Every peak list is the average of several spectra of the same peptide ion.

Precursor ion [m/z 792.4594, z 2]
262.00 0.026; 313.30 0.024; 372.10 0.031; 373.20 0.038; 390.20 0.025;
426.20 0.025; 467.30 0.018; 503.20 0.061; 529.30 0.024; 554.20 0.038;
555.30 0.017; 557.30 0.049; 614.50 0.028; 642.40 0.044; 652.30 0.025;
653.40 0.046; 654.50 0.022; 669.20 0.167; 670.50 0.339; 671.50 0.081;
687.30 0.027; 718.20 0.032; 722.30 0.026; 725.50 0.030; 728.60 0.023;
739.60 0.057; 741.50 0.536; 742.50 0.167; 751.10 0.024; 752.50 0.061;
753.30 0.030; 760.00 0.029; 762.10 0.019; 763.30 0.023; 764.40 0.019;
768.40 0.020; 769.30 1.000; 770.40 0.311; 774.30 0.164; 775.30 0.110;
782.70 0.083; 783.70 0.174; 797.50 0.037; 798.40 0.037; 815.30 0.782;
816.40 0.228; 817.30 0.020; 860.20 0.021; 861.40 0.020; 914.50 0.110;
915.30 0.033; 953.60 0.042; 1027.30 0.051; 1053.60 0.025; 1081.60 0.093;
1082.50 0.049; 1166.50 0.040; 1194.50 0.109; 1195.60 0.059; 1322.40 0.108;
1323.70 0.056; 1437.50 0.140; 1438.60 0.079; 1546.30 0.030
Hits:
  RVTTVLVPSQLQDK	0.99
Molecular formula: C69H122N20O22
Calculated monoisotopic mass: 1582.9043 Da
Matched intensity: 65%
Bond coverage: 9 of 13
Protein: Lipopolysaccharide export system protein LptA (lptA, P0ADV1)
Residues: 159-172
Organism: Escherichia coli
Fragment annotation:
  262.00 y2
  372.10 y3-H2O
  390.20 y3
  503.20 y4
  529.30 a5
  557.30 b5
  642.40 a6
  652.30 b6-H2O
  653.40 b6-NH3
  654.50 b6-NH3 13C
  670.50 b6
  671.50 b6 13C
  718.20 y6
  752.50 b7-NH3
  769.30 b7
  770.40 b7 13C
  815.30 y7
  816.40 y7 13C
  914.50 y8
  953.60 b9
  1027.30 y9
  1081.60 b10
  1082.50 b10 13C
  1166.50 a11
  1194.50 b11
  1195.60 b11 13C
  1322.40 b12
  1437.50 b13
  1438.60 b13 13C

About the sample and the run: The biological source of the sample is Escherichia coli. The technique used to fragment the peptides was CID. Fragment m/z values are accurate only to about 0.5.